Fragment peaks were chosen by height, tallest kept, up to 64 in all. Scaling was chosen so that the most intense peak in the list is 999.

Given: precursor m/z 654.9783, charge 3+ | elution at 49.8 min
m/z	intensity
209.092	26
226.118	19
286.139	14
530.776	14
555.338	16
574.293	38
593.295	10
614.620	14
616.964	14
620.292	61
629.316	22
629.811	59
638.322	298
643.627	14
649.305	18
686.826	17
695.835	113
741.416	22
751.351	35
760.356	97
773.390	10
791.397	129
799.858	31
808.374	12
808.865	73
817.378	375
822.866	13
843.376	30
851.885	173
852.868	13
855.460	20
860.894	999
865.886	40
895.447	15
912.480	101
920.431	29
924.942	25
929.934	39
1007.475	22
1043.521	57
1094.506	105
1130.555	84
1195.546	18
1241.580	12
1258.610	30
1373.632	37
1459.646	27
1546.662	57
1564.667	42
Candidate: NKSNEDQSMGNWQIRR
Probability: 99%
Chemical formula: C79H127N29O28S
Calculated monoisotopic mass: 1961.9126 Da
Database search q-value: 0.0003
From protein: Prelamin-A/C (Lmna, P48678)
Location: 456-471
Taxon: Mus musculus
Measured neutral mass: 1961.913 Da
Interpreted peaks: 226.12 [b2-NH3], 530.78 [y8++], 555.34 [y4-NH3], 574.29 [y9++], 616.96 [y15+++], 629.32 [y10-H2O++], 629.81 [y10-NH3++], 638.32 [y10++], 649.31 [prec-NH3+++], 686.83 [y11-H2O++], 695.84 [y11++], 741.42 [y5-NH3], 751.35 [y12-H2O++], 760.36 [y12++], 808.37 [y13-H2O++], 808.87 [y13-NH3++], 817.38 [y13++], 851.89 [y14-H2O++], 855.46 [y6-NH3], 860.89 [y14++], 912.48 [y7-NH3], 924.94 [y15++], 1043.52 [y8-NH3], 1130.56 [y9-NH3], 1258.61 [y10-NH3], 1373.63 [y11-NH3]

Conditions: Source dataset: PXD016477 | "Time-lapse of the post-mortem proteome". Origin (species): Mus musculus. Dentaries cleaned, crushed, HCl-demineralised; pellet resuspended in ammonium bicarbonate/DTT/urea, trypsin digested; nano-LC C18 120 min gradient on Q Exactive, DDA top-10, label-free spectral counting. Proteins were cut into peptides with trypsin. Instrument: Q Exactive.